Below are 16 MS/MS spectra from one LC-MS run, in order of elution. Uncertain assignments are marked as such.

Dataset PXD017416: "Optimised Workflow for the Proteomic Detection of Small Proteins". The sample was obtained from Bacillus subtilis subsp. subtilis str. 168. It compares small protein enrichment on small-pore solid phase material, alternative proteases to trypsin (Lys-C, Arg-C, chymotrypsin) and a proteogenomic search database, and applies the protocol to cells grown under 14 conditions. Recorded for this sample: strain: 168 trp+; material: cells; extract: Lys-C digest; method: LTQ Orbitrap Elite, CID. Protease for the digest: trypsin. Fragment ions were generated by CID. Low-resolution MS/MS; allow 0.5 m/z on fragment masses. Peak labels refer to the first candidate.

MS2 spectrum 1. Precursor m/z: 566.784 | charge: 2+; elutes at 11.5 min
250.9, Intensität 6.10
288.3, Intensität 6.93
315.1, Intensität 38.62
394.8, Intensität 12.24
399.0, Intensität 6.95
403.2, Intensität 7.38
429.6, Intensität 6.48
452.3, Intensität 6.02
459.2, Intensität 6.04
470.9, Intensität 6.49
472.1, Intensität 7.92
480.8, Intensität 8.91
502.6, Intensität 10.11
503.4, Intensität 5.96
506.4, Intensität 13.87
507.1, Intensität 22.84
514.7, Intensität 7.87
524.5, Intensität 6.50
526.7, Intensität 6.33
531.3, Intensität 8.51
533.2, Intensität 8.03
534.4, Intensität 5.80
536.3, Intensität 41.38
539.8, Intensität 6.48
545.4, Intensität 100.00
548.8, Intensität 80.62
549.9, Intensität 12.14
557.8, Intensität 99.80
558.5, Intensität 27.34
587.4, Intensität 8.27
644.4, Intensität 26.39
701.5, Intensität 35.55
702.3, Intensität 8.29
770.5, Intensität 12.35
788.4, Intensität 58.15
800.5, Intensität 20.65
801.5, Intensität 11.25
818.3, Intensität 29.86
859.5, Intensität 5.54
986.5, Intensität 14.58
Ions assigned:
ion	m/z
y3	315.1
y5	587.4
y6	644.4
y7	701.5
y8	788.4
y8 2+	394.8
y9	859.5
y10 2+	480.8
b9	818.3
b11	986.5
y8-H2O	770.5
b9-H2O	800.5
precursor-H2O 2+	557.8
y7 iso1	702.3
b9-H2O iso1	801.5
Putative peptide: GDTASGGTK[Carbamyl]PAK (0.90)

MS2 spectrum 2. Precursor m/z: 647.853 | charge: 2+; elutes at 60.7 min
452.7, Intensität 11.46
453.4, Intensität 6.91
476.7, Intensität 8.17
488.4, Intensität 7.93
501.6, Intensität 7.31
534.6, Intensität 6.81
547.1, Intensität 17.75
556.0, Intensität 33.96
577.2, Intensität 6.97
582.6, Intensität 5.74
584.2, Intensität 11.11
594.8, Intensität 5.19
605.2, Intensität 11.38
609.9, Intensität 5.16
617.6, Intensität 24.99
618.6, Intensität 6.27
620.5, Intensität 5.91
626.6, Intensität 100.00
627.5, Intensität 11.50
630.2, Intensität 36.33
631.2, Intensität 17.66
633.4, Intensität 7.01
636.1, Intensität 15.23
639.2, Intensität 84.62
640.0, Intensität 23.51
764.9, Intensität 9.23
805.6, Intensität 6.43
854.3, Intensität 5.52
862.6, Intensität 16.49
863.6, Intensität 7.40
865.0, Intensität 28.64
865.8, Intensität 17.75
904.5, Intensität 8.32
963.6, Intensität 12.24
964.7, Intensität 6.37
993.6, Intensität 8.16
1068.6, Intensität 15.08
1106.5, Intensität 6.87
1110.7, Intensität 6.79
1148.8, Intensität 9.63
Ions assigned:
ion	m/z
y4	488.4
y5	617.6
y7	805.6
y8	862.6
y9	963.6
y10	1110.7
y10 2+	556.0
b11	1148.8
y10-H2O 2+	547.1
precursor-H2O 2+	639.2
y5 iso1	618.6
y8 iso1	863.6
y9 iso1	964.7
Putative peptide: IAFTGSTEIGK[Carbamyl]K (0.75); else IAFTGSTEIGKK[Carbamyl] (0.05)

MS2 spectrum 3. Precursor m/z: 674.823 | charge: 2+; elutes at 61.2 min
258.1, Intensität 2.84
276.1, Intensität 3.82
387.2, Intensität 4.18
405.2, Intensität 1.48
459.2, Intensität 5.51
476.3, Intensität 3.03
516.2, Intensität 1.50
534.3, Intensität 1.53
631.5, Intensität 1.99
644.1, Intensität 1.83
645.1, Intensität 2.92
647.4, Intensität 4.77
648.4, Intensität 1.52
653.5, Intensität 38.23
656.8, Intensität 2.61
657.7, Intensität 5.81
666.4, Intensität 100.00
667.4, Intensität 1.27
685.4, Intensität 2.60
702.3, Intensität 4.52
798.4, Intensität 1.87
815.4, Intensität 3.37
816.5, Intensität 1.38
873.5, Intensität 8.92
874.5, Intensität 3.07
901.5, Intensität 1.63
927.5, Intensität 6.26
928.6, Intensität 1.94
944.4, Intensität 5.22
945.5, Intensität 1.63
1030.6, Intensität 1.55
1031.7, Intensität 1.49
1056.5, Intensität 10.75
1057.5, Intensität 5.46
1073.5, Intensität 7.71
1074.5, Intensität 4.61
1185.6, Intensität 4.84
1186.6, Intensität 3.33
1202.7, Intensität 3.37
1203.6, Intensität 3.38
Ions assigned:
ion	m/z
y2	276.1
y3	405.2
y4	534.3
y5	647.4
y7	873.5
b3	476.3
b5	702.3
b6	815.4
b7	944.4
b8	1073.5
b9	1202.7
y2-H2O	258.1
y3-H2O	387.2
b3-NH3	459.2
b5-NH3	685.4
b7-NH3	927.5
b8-NH3	1056.5
b9-NH3	1185.6
y5 iso1	648.4
b6 iso1	816.5
y7 iso1	874.5
b7-NH3 iso1	928.6
b7 iso1	945.5
b8-NH3 iso1	1057.5
b8 iso1	1074.5
b9-NH3 iso1	1186.6
Putative peptide: [Carbamyl]-RFEPELEEEK (0.85)

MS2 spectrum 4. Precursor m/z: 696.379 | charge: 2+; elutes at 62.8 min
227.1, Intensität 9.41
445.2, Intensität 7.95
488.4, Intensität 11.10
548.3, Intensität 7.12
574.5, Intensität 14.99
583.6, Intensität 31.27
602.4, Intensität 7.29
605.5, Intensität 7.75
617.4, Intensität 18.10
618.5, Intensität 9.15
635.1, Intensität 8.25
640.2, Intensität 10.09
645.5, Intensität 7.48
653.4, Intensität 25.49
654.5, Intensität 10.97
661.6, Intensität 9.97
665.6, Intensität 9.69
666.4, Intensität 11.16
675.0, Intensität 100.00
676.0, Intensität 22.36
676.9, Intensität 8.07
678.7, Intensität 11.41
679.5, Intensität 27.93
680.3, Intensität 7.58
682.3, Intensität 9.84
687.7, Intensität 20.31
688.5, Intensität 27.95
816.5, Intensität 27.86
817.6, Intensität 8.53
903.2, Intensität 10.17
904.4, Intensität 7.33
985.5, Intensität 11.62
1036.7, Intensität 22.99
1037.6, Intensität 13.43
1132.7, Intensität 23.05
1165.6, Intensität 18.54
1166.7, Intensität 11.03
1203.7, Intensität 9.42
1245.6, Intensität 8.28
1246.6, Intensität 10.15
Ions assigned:
ion	m/z
y4	488.4
y5	617.4
y6	688.5
y7	816.5
y9	1036.7
y10	1165.6
y10 2+	583.6
y11 2+	640.2
b10	1132.7
b11	1245.6
y10-H2O 2+	574.5
a5	548.3
precursor-H2O 2+	687.7
y5 iso1	618.5
y7 iso1	817.6
y9 iso1	1037.6
y10 iso1	1166.7
Putative peptide: ILEGYQAEGK[Carbamyl]IK (0.85)

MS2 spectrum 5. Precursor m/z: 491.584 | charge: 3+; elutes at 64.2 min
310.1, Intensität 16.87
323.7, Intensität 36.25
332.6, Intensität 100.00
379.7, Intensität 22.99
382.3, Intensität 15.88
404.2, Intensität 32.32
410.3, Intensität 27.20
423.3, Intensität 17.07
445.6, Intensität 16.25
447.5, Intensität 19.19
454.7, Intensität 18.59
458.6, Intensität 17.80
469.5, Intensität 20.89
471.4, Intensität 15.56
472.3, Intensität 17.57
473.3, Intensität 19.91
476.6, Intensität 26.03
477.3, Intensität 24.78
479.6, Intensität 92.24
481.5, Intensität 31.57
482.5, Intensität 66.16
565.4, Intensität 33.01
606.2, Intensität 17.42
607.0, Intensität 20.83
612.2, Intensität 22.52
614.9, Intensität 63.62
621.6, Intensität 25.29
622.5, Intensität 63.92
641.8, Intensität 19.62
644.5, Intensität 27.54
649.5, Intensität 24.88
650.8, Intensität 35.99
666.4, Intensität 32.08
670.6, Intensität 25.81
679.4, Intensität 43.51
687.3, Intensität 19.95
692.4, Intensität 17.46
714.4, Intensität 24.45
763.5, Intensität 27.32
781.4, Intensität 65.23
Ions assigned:
ion	m/z
y2	310.1
y3	423.3
y5	565.4
y6	666.4
y7	781.4
y11 2+	650.8
y12 2+	679.4
b6	692.4
b7 2+	404.2
b8 2+	454.7
y4-NH3	477.3
Putative peptide: N[Deamidated]GYRSIDTAAIYK (0.95)

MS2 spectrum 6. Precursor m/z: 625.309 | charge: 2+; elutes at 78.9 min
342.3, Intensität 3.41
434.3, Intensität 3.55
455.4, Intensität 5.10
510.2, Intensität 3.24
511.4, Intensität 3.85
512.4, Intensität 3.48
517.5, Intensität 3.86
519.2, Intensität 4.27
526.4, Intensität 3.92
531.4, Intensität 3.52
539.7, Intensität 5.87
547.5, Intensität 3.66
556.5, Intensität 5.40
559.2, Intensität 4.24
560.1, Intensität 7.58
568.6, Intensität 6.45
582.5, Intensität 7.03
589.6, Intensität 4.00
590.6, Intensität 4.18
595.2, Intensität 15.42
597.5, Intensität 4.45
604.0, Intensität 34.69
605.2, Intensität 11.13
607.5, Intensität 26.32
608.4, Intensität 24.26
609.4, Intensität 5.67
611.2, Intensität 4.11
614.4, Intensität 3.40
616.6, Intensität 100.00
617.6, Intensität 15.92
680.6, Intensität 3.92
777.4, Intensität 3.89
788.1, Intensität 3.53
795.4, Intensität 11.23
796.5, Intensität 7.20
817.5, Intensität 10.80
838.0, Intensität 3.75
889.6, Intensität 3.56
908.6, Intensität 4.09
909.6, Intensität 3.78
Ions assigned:
ion	m/z
y7	795.4
y8	908.6
b3	342.3
b4	455.4
b5	556.5
y7-H2O	777.4
precursor-H2O 2+	616.6
Putative peptide: [Carbamyl]-AVQLTEEGMTK (0.85)

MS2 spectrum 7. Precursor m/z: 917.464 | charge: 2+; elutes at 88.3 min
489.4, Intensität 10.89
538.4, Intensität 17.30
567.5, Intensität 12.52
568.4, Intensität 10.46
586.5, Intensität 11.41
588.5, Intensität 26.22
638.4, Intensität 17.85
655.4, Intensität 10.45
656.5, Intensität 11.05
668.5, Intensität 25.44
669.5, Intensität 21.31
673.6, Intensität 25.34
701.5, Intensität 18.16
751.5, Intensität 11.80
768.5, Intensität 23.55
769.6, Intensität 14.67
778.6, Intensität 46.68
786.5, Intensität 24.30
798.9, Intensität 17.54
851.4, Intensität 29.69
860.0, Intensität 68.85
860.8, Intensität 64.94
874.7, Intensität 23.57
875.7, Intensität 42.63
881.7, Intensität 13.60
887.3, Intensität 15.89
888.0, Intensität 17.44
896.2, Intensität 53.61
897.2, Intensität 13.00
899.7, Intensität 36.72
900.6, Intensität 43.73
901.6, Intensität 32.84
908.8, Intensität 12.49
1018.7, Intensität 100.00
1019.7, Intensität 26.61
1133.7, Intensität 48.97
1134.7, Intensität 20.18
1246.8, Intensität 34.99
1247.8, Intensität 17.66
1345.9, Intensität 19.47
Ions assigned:
ion	m/z
y9	1018.7
y10	1133.7
y10 2+	567.5
y11	1246.8
y12	1345.9
y14 2+	778.6
y15 2+	860.0
b4	489.4
b5	588.5
b6	701.5
y12 2+ or a6	673.6
precursor-H2O 2+	908.8
y9 iso1	1019.7
y10 iso1	1134.7
y11 iso1	1247.8
Putative peptide: DYPLVIN[Deamidated]GERVETEAK (0.80)

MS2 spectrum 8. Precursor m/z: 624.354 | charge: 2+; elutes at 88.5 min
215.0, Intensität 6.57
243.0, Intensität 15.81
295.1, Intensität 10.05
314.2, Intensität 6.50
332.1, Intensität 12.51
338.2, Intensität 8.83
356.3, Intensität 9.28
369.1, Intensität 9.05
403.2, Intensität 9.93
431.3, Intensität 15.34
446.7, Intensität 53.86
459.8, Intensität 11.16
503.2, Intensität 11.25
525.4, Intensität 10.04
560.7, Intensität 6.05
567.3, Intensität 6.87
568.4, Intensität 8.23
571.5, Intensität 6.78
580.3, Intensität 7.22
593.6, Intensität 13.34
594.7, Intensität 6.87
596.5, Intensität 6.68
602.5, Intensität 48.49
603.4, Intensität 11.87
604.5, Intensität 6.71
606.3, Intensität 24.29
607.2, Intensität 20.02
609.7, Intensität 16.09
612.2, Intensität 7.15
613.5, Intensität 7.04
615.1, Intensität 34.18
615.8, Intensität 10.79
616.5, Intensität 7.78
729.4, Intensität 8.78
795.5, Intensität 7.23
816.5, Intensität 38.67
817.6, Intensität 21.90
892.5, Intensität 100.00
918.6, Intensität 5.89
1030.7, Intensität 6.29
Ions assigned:
ion	m/z
y4	568.4
y6	795.5
y7	892.5
y7 2+	446.7
b2	243.0
b3	356.3
b5	567.3
b3-H2O	338.2
a2	215.0
precursor-H2O 2+	615.1
Putative peptide: ELIPNLSK[Carbamyl]YK (0.70); else ELIPNLSKYK[Carbamyl] (0.10)

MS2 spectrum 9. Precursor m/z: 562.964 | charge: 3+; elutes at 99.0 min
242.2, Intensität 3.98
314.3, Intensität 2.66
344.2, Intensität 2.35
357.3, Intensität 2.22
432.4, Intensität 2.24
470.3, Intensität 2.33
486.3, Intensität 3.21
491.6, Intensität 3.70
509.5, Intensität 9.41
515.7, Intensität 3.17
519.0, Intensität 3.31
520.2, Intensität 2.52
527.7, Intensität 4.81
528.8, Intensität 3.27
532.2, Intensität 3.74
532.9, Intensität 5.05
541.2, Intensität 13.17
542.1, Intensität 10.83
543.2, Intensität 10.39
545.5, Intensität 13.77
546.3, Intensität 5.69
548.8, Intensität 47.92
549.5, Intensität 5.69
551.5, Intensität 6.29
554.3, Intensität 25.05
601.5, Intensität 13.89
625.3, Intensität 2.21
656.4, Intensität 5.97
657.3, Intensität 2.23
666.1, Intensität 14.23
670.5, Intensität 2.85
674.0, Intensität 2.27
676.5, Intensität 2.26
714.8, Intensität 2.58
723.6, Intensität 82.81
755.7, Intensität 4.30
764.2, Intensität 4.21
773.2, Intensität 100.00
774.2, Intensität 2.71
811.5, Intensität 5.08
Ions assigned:
ion	m/z
y6	676.5
y9 2+	509.5
y11 2+	601.5
y12 2+	666.1
y13 2+	723.6
y14 2+	773.2
b2	242.2
b4	486.3
b6	670.5
b10-H2O 2+ or b10-NH3 2+	541.2
Putative peptide: [Carbamyl]-VVDEAINQVSSQRAK (0.35)

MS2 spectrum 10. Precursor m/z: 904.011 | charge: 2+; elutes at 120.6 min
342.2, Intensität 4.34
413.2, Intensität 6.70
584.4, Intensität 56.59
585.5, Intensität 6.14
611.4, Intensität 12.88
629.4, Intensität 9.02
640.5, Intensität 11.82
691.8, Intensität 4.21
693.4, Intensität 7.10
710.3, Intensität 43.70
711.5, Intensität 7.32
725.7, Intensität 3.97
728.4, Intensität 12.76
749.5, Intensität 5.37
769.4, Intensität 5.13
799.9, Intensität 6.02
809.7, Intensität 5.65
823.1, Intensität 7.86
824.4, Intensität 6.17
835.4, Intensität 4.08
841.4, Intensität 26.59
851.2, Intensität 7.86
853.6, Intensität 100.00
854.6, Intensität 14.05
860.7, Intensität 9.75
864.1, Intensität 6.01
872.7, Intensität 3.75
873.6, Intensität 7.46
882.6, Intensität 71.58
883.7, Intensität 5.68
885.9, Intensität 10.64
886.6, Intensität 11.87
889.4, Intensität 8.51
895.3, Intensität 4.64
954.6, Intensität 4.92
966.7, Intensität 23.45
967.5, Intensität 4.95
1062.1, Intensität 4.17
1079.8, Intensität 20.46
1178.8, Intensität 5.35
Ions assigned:
ion	m/z
y5	584.4
y8	853.6
y9	966.7
y10	1079.8
y11	1178.8
y12 2+	640.5
b3	342.2
b4	413.2
b6	629.4
b7	728.4
b8	841.4
b9	954.6
y8-H2O	835.4
b6-H2O	611.4
b7-H2O	710.3
b8-NH3	824.4
y5 iso1	585.5
y8 iso1	854.6
y9 iso1	967.5
Putative peptide: [Carbamyl]-GQIADTVLLPGDPLRAK (0.85)

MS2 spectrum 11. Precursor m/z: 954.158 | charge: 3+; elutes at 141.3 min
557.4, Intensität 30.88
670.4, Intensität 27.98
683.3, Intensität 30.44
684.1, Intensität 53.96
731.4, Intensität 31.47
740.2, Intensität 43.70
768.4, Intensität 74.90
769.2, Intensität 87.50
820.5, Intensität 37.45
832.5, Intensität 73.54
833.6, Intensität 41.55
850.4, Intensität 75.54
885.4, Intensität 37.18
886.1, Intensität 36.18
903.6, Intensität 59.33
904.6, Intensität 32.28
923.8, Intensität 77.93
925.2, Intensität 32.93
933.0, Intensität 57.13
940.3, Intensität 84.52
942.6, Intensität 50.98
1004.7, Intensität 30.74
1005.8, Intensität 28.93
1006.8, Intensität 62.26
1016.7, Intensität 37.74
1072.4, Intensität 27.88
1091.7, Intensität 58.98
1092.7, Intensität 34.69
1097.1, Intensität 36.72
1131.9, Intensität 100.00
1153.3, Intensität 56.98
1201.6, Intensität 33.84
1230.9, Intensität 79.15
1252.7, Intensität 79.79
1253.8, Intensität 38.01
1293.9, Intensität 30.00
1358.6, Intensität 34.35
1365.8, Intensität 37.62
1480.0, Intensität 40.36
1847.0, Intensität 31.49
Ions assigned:
ion	m/z
y7	832.5
y8	903.6
y9	1004.7
y10	1091.7
b12	1365.8
b13 2+	740.2
b14 2+	768.4
b15 2+	850.4
b16 2+	885.4
b20 2+	1072.4
b22 2+	1201.6
b11 or y23 2+	1252.7
y7 iso1	833.6
y8 iso1	904.6
y10 iso1	1092.7
Putative peptide: [Carbamyl]-IISINPANKEEIIGYASTADQELAEK (0.15); else IISINPANK[Carbamyl]EEIIGYASTADQELAEK (0.10)

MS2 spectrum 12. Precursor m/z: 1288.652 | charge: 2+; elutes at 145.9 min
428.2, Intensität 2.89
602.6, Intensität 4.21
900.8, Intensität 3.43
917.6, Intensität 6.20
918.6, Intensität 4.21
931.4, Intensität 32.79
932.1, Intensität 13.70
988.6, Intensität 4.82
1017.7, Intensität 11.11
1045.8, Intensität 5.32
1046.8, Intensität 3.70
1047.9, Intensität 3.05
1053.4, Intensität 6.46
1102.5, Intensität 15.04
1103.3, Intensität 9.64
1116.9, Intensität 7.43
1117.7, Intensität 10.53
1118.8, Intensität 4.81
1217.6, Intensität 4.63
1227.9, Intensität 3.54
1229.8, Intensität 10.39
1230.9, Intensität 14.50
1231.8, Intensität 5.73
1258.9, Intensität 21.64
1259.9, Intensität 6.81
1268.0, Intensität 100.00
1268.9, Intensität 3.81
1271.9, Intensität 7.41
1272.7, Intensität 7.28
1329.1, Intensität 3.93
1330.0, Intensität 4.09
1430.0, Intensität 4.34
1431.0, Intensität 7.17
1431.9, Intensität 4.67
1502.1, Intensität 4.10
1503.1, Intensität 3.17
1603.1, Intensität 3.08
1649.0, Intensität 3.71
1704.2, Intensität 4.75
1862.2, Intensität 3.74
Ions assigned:
ion	m/z
y5	602.6
y8	917.6
y9	1045.8
y10	1116.9
y11	1229.8
y13	1430.0
y18 2+	931.4
y19 2+	988.6
y22 2+	1102.5
b19	1862.2
y8-NH3	900.8
b13-H2O	1230.9
y8 iso1	918.6
y9 iso1	1046.8
b13-H2O iso1	1231.8
Putative peptide: [Carbamyl]-TNDVAGDGTTTATVLAQAMIREGLK (0.35)

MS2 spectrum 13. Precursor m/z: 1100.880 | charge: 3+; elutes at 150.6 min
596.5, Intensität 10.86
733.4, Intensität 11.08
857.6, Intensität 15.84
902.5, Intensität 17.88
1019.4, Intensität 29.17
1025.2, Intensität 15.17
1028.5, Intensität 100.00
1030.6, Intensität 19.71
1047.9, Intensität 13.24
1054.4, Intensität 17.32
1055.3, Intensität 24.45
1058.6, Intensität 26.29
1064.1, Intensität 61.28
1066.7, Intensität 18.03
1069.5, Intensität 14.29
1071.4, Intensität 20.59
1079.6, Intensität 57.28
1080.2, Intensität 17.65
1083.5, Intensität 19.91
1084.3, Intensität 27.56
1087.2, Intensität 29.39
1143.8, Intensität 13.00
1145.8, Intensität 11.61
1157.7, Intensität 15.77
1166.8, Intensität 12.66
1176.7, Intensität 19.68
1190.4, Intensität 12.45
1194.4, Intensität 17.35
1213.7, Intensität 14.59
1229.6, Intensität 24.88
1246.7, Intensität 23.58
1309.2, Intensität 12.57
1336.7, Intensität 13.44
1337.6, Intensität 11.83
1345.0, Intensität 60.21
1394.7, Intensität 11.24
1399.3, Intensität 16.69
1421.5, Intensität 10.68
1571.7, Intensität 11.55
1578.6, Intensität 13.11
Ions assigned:
ion	m/z
y8	902.5
y9	1030.6
y10	1143.8
y23 2+	1194.4
y26 2+	1345.0
y27 2+	1394.7
b11	1028.5
b13	1246.7
b22 2+	1079.6
b13-NH3	1229.6
Putative peptide: [Carbamidomethyl]-GLNTAVGDEGGFAPNLGSNEEALQTIVEAIEK (0.30)

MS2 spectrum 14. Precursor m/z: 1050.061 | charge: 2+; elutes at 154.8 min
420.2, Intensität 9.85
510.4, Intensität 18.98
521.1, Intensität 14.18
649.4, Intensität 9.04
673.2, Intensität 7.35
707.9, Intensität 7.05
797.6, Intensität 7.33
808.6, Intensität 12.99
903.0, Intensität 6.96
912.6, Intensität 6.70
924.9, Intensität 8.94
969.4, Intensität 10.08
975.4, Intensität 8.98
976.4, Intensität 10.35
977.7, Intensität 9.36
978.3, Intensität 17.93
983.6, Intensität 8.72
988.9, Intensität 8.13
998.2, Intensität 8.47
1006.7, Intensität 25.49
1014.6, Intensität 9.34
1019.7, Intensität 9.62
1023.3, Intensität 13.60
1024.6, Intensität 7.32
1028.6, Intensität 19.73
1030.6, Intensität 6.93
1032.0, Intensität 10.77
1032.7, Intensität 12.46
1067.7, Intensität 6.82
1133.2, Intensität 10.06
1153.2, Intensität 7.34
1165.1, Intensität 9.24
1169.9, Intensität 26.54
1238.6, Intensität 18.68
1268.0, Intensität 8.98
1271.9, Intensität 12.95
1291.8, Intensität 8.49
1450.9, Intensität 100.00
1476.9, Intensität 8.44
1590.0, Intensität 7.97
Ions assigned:
ion	m/z
y4	510.4
y7	808.6
y9	1006.7
y10	1169.9
y13	1450.9
y17 2+	978.3
b3	420.2
b5	649.4
b11	1291.8
b13	1476.9
b14	1590.0
y17-H2O 2+	969.4
b8-H2O	912.6
Putative peptide: [Carbamyl]-TQFTQPALYVVNALSYLK (0.90)

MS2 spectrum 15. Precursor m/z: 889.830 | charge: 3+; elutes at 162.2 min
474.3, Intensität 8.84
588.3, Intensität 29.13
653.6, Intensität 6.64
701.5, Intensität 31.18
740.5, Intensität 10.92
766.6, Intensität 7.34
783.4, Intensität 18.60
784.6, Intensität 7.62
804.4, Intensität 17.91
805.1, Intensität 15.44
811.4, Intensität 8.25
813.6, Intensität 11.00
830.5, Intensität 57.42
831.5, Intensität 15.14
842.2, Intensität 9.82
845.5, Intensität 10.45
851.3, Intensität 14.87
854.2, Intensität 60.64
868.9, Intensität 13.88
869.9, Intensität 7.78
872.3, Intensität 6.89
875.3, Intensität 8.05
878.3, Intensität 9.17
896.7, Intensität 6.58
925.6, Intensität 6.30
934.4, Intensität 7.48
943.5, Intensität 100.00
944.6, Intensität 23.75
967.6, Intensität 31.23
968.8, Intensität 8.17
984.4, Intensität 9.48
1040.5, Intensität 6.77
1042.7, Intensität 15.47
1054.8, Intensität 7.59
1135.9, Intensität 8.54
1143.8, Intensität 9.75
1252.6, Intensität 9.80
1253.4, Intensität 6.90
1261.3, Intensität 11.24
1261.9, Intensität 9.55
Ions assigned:
ion	m/z
y4	474.3
y5	588.3
y6	701.5
y7	830.5
y8	943.5
y9	1042.7
y10	1143.8
y15 2+	851.3
b7	783.4
b8	896.7
b9	967.6
b15 2+	813.6
b18 2+	984.4
b19 2+	1040.5
b23 2+	1261.3
y8-H2O	925.6
b16-H2O 2+	854.2
b7 iso1	784.6
y7 iso1	831.5
y8 iso1	944.6
b9 iso1	968.8
Putative peptide: ALNIEEIIASVK[Carbamyl]EATVLELNDLVK (0.90)

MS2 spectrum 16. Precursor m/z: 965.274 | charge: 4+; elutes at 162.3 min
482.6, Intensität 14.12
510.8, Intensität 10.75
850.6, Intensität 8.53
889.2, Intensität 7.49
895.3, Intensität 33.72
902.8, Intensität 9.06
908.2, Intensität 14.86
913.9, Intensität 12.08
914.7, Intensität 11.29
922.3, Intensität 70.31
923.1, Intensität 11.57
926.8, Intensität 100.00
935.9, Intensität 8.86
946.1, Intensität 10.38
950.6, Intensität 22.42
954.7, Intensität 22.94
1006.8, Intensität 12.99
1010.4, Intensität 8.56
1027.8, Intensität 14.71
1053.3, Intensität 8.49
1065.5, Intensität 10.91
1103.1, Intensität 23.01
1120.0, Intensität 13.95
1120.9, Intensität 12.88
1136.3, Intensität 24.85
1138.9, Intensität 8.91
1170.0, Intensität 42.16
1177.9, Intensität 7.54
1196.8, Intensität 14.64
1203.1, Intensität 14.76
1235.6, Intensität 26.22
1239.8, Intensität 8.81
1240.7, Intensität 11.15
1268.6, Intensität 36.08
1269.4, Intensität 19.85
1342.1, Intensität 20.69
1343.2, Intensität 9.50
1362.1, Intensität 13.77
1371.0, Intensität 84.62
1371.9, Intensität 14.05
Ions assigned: no assignments
Putative peptide: no confident match